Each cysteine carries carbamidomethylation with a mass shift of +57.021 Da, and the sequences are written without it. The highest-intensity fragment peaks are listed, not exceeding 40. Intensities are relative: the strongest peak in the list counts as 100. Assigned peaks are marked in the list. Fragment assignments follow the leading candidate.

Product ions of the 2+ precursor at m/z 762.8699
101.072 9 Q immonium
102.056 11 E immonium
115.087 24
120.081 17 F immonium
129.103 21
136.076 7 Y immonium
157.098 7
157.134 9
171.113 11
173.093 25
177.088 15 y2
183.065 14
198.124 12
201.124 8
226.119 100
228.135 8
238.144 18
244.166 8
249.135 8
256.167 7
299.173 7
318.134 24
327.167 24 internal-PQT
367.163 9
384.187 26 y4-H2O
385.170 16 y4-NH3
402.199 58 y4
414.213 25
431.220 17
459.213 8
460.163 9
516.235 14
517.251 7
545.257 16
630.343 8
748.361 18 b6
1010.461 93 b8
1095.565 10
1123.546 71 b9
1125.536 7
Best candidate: YRAEIDFDLPQTG [85%]
PTMs: none
Elemental formula: C68H101N17O23
Precursor mass error: -0.2 ppm
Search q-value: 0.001
From protein: Uncharacterized protein (AXG93_638s1410, A0A176W6R4)
Neutral mass: 1523.725 Da
Peptide ends: one end was not made by the enzyme

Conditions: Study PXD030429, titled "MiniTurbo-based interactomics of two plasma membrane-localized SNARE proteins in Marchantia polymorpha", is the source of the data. Taxonomy: Marchantia polymorpha. The peptides come from proteins digested with trypsin. Recorded with HCD fragmentation (instrument: Q Exactive).